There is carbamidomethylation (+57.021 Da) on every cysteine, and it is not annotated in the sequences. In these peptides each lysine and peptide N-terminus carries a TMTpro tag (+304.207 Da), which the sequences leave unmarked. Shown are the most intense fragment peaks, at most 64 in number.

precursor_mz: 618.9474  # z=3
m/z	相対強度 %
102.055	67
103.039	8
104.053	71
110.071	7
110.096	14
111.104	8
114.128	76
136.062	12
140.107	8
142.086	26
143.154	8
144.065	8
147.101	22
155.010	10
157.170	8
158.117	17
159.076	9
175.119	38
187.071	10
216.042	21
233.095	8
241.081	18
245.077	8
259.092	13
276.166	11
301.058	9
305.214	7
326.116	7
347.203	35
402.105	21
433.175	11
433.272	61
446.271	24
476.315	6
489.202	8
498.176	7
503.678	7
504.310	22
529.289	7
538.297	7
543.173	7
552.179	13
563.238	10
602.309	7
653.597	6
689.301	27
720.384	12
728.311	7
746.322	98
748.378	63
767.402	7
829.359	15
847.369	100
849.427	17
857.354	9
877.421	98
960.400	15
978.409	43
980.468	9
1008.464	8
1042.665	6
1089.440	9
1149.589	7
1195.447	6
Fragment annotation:
175.119: y(1)
276.166: y(2)
347.203: y(3)
446.271: y(4)
689.301: y(5)
746.322: y(6)
847.369: y(7)
978.409: y(8)
433.272: b(1)
504.310: b(2)
748.378: b(4)
877.421: b(5)
1008.464: b(6)
728.311: y(6)-18
829.359: y(7)-18
960.400: y(8)-18
1089.440: y(9)-18
602.309: b(3)-17
476.315: a(2)
720.384: a(4)
849.427: a(5)
980.468: a(6)
159.076: int TG
187.071: int AD
233.095: int MT
241.081: int EE-18
245.077: int DE
259.092: int EE
301.058: int GY(+79.97)
402.105: int TGY(+79.97)
102.055: imm(E)
104.053: imm(M)
216.042: imm(Y(ph))
305.214: whole tag
Best match: QADEEMTGY(+79.97)VATR (99%)
Modified residues: phosphorylation on Y9; Monoisotopic mass: 1853.8191 Da; Precursor mass error: +0.7 ppm; Share of listed intensity explained: 73%; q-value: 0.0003; Taxon: Homo sapiens

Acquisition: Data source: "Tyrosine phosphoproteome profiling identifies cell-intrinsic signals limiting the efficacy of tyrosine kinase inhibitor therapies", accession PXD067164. The sample was taken from Homo sapiens. Experimental condition: material: cultured cancer cells; medium: RPMI-1640 with 10% FBS; extract: phosphotyrosine peptide immunoprecipitation then Fe-NTA enrichment. Proteolysis: trypsin. Fragmentation: HCD; instrument: Orbitrap Exploris 480.